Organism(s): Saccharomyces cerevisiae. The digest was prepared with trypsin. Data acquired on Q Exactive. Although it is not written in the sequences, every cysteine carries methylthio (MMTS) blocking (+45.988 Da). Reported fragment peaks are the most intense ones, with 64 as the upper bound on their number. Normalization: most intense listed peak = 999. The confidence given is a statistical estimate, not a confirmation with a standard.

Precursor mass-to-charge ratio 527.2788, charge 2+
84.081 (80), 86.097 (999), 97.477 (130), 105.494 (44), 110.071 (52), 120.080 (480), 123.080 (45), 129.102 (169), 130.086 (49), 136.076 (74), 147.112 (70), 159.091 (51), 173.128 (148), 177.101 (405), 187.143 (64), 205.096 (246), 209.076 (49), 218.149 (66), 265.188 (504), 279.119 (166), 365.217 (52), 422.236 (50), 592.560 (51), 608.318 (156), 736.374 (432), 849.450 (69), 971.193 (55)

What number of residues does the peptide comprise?
It has 10 residues.

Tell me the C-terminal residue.
Lysine, written K.

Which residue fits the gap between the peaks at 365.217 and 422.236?
The gap equals 57.019 and corresponds to glycine (G), which has a residue mass of 57.021.

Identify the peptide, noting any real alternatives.
GFLGAWGFAK
Confidence: 99%

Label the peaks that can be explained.
86.097 → imm L/I
120.080 → imm F
736.374 → y7
177.101 → a2
205.096 → b2
129.102 → y1-H2O
608.318 → y5
84.081 → imm K-NH3
147.112 → y1
849.450 → y8
218.149 → y2
365.217 → y3
159.091 → imm W
422.236 → y4
130.086 → y1-NH3

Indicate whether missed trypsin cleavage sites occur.
None present.

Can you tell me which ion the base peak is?
m/z 86.097 is due to imm L/I, that is, the immonium ion of leucine or isoleucine.

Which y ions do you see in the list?
y1, y2, y3, y4, y5, y7 and y8.